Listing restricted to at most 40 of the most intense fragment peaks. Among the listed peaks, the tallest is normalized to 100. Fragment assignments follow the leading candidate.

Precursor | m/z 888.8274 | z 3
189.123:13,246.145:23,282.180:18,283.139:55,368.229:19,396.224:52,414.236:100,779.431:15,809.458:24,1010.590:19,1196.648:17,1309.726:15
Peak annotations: 246.15 (y2), 282.18 (int LPA), 283.14 (int PAN), 396.22 (y4-18), 414.24 (y4), 809.46 (y8), 1010.59 (b10), 1196.65 (b12), 1309.73 (b13)
Best match: VALTALQELAADLYAGGVVPANLPALN
Estimated probability: 60%
Not ruled out: anything else (40%)

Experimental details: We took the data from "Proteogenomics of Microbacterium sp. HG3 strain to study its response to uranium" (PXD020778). Species of origin: Microbacterium sp. Recorded for this sample: strain: HG3. Digestion protease: trypsin. Instrument = Q Exactive HF.